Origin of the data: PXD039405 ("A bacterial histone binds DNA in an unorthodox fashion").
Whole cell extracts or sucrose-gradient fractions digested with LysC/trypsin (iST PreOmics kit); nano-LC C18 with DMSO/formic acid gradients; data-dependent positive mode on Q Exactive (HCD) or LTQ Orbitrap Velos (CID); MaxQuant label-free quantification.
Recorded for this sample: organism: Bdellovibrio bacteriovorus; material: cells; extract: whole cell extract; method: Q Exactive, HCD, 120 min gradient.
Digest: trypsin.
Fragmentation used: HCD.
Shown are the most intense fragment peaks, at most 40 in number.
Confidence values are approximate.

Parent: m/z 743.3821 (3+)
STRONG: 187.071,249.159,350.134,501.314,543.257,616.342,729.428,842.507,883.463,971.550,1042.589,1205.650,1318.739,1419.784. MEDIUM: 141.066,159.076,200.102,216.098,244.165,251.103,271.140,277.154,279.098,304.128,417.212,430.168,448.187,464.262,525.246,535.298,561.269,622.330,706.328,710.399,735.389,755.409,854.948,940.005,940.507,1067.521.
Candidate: ADYIGGTMTLYAEILDTRPK
Match confidence: 0.99
Chemical formula: C99H158N24O32S
Monoisotopic mass: 2227.1195 Da
Precursor mass error: +2.2 ppm
Share of listed intensity explained: 80%
Source protein: Uncharacterized protein (Bd3604, Q6MHE5)
Protein positions: 192-211
Protein's organism: Bdellovibrio bacteriovorus
Observed mass: 2227.124 Da
Residues the ladder does not order: A1-D2, G6-M8, T17-R18, P19-K20
Ions assigned: 1042.589 = y9, 1205.650 = y10, 501.314 = y4, 350.134 = b3, 971.550 = y8, 249.159 = int YI-CO, 883.463 = y16++, 842.507 = y7, 729.428 = y6, 1318.739 = y11, 616.342 = y5, 1419.784 = y12, 187.071 = b2, 244.165 = y2, 940.507 = y17++ isotope, 251.103 = int DY-CO, 216.098 = int GGT, 710.399 = y12++, 159.076 = a2, 854.948 = y15++, 279.098 = int DY, 940.005 = y17++, 277.154 = int YI